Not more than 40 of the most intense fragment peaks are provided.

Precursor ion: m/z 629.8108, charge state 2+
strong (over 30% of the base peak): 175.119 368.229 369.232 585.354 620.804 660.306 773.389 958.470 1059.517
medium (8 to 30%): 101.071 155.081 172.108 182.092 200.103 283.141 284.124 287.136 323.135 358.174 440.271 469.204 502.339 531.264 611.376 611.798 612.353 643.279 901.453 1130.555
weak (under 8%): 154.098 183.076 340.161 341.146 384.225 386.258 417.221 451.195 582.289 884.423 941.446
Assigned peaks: 175.119 = y1 +R, 417.221 = y3 +NQ, 531.264 = y4 +N, 660.306 = y5 +E, 773.389 = y6 +L, 901.453 = y7 +Q, 958.470 = y8 +G, 1059.517 = y9 +T, 1130.555 = y10 +A, 200.103 = b2 +QA, 358.174 = b4 +TG, 643.279 = y5-17, 884.423 = y7-17, 941.446 = y8-17, 182.092 = b2-18, 183.076 = b2-17, 283.141 = b3-18, 284.124 = b3-17, 340.161 = b4-18, 341.146 = b4-17, 469.204 = b5-17, 582.289 = b6-17, 101.071 = a1, 172.108 = a2, 620.804 = p-18^2+, 287.136 = int(TGQ)
Match: QATGQLENNQR
Reliability: near certain
Modified residues: none
Mass error: +0.7 ppm
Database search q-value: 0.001
Species: Akkermansia muciniphila
Termini: one end was not made by the enzyme

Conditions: Taxon: Akkermansia muciniphila ATCC BAA-835. Sample details: strain: MucT (ATCC BAA-835); material: cells; medium: basal medium; treatment: vehicle control; time: 12 h. Proteolysis: trypsin. Acquired on Orbitrap Exploris 480 with HCD.